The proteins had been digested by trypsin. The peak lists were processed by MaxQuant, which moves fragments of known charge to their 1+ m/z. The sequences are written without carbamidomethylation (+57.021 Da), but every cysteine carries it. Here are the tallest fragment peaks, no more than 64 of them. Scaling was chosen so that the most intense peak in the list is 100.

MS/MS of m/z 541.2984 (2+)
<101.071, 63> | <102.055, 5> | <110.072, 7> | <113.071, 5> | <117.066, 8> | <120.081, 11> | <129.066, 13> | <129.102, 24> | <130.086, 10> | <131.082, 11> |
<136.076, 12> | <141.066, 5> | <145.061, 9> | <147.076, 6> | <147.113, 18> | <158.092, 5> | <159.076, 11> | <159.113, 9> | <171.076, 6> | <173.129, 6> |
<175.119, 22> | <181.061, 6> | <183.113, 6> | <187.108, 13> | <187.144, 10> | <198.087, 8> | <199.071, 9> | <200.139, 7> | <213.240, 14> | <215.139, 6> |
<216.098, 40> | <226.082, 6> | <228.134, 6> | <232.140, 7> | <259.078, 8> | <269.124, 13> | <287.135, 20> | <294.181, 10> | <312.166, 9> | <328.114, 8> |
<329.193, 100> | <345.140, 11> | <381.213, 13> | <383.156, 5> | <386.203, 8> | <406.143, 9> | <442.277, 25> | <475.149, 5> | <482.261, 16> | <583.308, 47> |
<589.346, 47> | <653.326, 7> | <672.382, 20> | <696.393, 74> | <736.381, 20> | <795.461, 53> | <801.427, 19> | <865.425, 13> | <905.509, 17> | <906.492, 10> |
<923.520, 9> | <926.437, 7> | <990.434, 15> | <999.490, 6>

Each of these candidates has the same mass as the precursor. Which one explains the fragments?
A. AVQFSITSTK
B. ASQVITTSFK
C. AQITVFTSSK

B, that is, ASQVITTSFK.

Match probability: 99%
Peak assignments: 101.071 immonium Q | 120.081 immonium F | 129.102 y1-H2O+ | 130.086 y1-NH3+ | 131.082 a2+ | 141.066 b2-H2O+ | 147.113 y1+ | 159.076 b2+ | 269.124 b3-H2O+ | 287.135 b3+ | 294.181 y2+ | 381.213 y3+ | 386.203 b4+ | 482.261 y4+ | 583.308 y5+ | 696.393 y6+ | 795.461 y7+ | 905.509 y8-H2O+ | 906.492 y8-NH3+ | 923.520 y8+